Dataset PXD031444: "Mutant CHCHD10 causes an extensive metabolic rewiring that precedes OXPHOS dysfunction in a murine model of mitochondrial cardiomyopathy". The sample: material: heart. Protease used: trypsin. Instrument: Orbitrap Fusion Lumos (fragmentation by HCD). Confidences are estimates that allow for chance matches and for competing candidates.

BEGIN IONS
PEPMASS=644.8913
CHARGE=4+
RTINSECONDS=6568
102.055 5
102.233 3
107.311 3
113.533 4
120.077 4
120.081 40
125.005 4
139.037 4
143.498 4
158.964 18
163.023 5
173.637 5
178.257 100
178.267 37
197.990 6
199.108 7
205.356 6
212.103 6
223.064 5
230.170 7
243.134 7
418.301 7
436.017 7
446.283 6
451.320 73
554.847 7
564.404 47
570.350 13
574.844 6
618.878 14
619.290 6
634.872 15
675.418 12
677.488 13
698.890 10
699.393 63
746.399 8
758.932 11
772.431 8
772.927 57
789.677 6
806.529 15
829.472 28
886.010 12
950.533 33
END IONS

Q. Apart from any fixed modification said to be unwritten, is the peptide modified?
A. The answer is yes: a TMTpro tag on the N-terminus, deamidation on N4, a TMTpro tag on K5 and a TMTpro tag on K14.

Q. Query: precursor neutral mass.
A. It is 2575.536 Da, since (m/z − 1.00728) × 4 gives that value.

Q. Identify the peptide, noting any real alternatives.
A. [+304.2071]-LSSN[+0.9840]K[+304.2071]EEFILEILK[+304.2071]
Estimated confidence: 95%
Other candidates: n/a

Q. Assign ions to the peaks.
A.
y1 451.32
y2 564.40
y3 677.49
y4 806.53
b1 418.30
b5 2+ 570.35
b6 2+ 634.87
b7 2+ 699.39
b8 2+ 772.93
b9 2+ 829.47
b10 2+ 886.01
b11 2+ 950.53
internal LE 243.13
imm. E 102.06
imm. F 120.08

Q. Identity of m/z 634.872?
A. The peak at m/z 634.872 comes from b6 2+, that is, the first 6 residues (LSSNKE), charge 2+.

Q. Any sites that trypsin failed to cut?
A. 1 (after K5).

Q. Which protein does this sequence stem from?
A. Titin (Ttn, A2ASS6), residues 34689 to 34702.

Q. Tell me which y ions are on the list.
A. y1, y2, y3 and y4.